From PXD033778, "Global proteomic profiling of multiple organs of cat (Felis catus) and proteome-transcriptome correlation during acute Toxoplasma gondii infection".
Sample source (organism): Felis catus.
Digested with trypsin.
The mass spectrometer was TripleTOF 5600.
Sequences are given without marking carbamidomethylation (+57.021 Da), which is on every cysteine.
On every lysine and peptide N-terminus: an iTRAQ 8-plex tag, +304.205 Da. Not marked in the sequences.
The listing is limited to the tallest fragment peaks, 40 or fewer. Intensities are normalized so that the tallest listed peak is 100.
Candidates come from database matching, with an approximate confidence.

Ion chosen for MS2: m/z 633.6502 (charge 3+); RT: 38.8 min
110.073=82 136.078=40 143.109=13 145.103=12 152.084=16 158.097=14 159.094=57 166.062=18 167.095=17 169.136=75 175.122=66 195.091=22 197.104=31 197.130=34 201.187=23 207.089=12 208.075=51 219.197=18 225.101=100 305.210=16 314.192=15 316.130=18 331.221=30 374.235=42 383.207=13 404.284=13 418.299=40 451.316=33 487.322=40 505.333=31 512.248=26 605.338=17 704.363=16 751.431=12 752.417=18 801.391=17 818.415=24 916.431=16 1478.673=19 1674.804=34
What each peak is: {"y1": 175.122, "y5": 704.363, "y6": 818.415, "b1": 418.299, "b2": 505.333, "y6-NH3": 801.391, "b2-H2O": 487.322, "Imm-H": 110.073, "Imm-Y": 136.078, "Imm-W": 159.094}
Leading candidate: LSYFEHNLETWR
Estimated confidence: 0.90
Elemental formula: C81[13C]7H127N22[15N]O24
Calculated monoisotopic mass: 1897.9630 Da
Error: -18.0 ppm
Explained intensity: 35%
Cleavages seen: 5 of 11
Protein's organism: Felis catus
Neutral mass: 1897.929 Da